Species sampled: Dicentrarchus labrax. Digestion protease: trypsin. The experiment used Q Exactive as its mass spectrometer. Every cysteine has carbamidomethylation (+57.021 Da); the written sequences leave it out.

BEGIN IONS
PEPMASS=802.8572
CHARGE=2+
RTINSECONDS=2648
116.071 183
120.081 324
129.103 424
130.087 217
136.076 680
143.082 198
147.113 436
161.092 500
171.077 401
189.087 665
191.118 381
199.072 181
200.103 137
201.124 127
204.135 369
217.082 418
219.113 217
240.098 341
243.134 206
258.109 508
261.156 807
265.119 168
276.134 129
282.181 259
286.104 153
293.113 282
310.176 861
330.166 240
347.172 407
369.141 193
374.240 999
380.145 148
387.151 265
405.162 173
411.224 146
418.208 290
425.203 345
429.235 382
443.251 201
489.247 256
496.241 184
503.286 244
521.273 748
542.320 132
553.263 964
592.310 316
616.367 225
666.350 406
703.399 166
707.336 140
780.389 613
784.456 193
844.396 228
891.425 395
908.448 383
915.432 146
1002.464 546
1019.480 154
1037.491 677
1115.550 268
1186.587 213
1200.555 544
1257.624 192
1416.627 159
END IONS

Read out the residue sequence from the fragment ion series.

The precursor is at m/z 802.8572, its charge is 2+, and its neutral mass is 1603.700 Da.

y-ion ladder, read starting at the C-terminus, from H2O plus a proton (19.018):
y1 147.113: +128.095 = K
y2 310.176: +163.063 = Y
y3 425.203: +115.027 = D
y4 496.241: +71.038 = A
y5 553.263: +57.022 = G
y6 666.350: +113.087 = L/I
y7 780.389: +114.039 = N
y8 908.448: +128.059 = Q
y9 1037.491: +129.043 = E
y10 1200.555: +163.064 = Y
y12 1416.627: +216.072 = tentatively D + T, or E + S, order unknown
End of the y ladder to MH+: 188.08 = tentatively G + M, or S + T, order unknown

b-ion series, N-terminus onward, starting at 1.007 (a proton):
b2 189.087: +188.080 = tentatively G + M, or S + T, order unknown
b4 405.162: +216.075 = tentatively D + T, or E + S, order unknown

That gives (188.080 Da)(216.075 Da)YEQNLGADYK; these steps do not settle the rest. L is written for L/I.

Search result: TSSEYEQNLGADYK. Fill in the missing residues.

Gap 188.080 -> TS (188.080)
Gap 216.075 -> SE (216.075)
Total: 1603.700 Da calculated, 1603.700 Da from the precursor.

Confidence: near certain, 99%
Annotation:
mz,ion
147.113,y1+ +K
310.176,y2+ +Y
425.203,y3+ +D
496.241,y4+ +A
553.263,y5+ +G
666.350,y6+ +L
780.389,y7+ +N
908.448,y8+ +Q
1037.491,y9+ +E
1200.555,y10+ +Y
1416.627,y12+ +SE
189.087,b2+ +TS
405.162,b4+ +SE
129.103,y1-H2O+
130.087,y1-NH3+
891.425,y8-NH3+
1019.480,y9-H2O+
171.077,b2-H2O+
258.109,b3-H2O+
387.151,b4-H2O+
161.092,a2+
199.072,int SE-H2O
217.082,int SE
265.119,int EY-CO
293.113,int EY
380.145,int SEY
136.076,imm Y